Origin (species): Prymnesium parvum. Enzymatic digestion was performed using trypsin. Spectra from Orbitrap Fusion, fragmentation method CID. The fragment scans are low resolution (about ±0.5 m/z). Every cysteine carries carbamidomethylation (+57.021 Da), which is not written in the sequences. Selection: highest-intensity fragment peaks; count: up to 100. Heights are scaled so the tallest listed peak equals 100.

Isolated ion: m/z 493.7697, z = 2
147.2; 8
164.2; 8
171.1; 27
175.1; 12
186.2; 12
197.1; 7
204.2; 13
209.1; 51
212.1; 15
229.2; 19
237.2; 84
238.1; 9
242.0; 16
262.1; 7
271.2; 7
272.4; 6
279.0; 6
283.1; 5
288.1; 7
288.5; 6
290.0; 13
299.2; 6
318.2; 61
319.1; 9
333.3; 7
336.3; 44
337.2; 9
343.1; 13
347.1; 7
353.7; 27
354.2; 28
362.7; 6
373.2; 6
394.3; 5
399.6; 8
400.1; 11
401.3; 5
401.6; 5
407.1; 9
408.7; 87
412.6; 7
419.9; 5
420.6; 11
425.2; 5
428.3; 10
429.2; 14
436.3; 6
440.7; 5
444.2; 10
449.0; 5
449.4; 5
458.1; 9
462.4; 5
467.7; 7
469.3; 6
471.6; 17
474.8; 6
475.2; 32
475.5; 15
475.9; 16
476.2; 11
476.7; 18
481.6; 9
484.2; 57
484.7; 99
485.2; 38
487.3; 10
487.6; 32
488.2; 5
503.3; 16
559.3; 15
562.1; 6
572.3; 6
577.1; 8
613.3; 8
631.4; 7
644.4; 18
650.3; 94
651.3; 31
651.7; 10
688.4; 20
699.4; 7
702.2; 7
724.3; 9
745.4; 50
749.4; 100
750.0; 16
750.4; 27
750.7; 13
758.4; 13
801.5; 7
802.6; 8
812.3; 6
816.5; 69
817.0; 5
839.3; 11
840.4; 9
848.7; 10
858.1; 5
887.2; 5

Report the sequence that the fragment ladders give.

The precursor appears at m/z 493.7697 with charge 2+; its neutral mass is 985.525 Da.

y ladder (C-terminus first), start = water + proton (19.018):
y1 175.1: +156.1 = R
y? 503.3: +328.2 = an open gap
y? 631.4: +128.1 = K/Q
y? 688.4: +57.0 = G
y? 745.4: +57.0 = G
y? 816.5: +71.1 = A
From the last y ion up to MH+: 170.0 = a gap, perhaps A + V, or G + L/I

b ladder, read from the N-terminal end, beginning with a proton (1.007):
b2 171.1: +170.1 = a gap, perhaps A + V, or G + L/I
b? 299.2: +128.1 = a gap, perhaps K/Q, or A + G
b? 484.2: +185.0 = a gap, perhaps A + N, or G + K/Q
b? 699.4: +215.2 = a gap, perhaps K/Q + S, or N + T
The last b ion falls 269.1 short of MH+ minus water, which corresponds to a gap, perhaps L/I + R

From b 699.4, y 175.1 and the neutral mass: 113.0 = L/I

What the steps support is <170.1>AGG(K/Q)<215.2>LR; they leave the rest open. Any L could be I.

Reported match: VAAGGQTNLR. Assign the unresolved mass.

- VA: calculated 170.106, observed 170.1
- TN: calculated 215.091, observed 215.2
Whole peptide: calculated 985.530 Da, measured 985.525.

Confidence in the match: very high, 99%
Peak identities: [(175.1, "y1"), (503.3, "y4"), (631.4, "y5"), (688.4, "y6"), (745.4, "y7"), (373.2, "y7++"), (816.5, "y8"), (408.7, "y8++"), (171.1, "b2"), (299.2, "b4"), (484.2, "b6"), (699.4, "b8"), (484.7, "parent-H2O++")]